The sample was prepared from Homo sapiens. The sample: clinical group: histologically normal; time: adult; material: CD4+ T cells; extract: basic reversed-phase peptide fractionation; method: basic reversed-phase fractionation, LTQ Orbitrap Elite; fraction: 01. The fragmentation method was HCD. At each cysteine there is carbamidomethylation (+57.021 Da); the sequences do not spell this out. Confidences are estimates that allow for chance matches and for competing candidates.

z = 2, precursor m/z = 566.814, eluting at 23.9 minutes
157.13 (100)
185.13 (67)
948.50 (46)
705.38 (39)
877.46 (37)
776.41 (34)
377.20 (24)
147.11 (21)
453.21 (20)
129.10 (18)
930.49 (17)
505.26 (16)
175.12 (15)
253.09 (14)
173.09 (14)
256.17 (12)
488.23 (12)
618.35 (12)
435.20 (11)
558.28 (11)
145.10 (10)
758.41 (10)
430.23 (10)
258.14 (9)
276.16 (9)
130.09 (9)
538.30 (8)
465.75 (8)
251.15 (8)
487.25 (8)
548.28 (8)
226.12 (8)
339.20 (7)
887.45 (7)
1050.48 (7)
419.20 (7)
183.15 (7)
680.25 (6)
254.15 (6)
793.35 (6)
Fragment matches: 147.11 [y1] | 276.16 [y2] | 377.20 [y3] | 505.26 [y4] | 618.35 [y5] | 705.38 [y6] | 776.41 [y7] | 877.46 [y8] | 948.50 [y9] | 185.13 [b2] | 256.17 [b3] | 129.10 [y1-H2O] | 130.09 [y1-NH3] | 258.14 [y2-H2O] | 487.25 [y4-H2O] | 488.23 [y4-NH3] | 430.23 [y8-H2O++] | 930.49 [y9-H2O] | 465.75 [y9-H2O++] | 339.20 [b4-H2O] | 157.13 [a2] | 145.10 [AT-CO internal] | 173.09 [AT internal]
Proposed peptide: ALATASLQTEK
Conf.: 99%
Modifications: none
Elemental formula: C48H85N13O18
Share of listed intensity explained: 77%
Protein's organism: Homo sapiens